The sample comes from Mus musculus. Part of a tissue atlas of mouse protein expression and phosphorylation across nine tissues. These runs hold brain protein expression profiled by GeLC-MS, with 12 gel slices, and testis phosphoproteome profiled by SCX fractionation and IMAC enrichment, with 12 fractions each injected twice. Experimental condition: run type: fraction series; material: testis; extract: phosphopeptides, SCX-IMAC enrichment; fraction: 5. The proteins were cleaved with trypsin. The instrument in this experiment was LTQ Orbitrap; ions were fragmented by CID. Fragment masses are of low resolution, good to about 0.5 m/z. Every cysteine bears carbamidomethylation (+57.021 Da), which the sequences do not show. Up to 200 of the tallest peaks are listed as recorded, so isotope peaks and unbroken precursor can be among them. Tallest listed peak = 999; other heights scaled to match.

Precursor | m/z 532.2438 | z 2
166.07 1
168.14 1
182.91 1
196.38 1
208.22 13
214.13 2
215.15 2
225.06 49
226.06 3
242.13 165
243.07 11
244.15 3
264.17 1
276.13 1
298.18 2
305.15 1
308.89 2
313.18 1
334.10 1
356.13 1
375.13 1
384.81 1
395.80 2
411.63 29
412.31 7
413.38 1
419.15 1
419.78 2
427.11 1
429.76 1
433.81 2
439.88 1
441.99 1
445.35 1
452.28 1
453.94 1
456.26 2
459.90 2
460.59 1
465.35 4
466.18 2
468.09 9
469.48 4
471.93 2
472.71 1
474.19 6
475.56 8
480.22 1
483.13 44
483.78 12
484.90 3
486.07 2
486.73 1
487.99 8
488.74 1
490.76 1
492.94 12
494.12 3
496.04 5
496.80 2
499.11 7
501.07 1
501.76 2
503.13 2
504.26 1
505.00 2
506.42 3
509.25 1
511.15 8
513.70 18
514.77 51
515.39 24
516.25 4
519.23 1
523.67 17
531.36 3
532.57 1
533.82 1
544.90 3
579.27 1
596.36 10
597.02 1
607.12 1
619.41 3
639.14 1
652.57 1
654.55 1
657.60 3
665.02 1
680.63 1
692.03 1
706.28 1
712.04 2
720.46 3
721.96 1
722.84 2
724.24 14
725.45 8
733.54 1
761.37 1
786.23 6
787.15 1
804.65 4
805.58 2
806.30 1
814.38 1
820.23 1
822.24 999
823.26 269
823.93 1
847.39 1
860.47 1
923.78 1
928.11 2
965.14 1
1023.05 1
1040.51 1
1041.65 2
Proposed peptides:
#1 LQPEQGS[Phospho]PK (confidence 0.90)
Elemental formula: C42H71N12O18P
Precursor mass error: -1.5 ppm
Matched intensity: 78%
Measured neutral mass: 1062.473 Da
Matched peaks:
- 822.24: y7
- 411.63: y7++
- 242.13: b2
- 225.06: b2-NH3
- 823.26: y7 isotope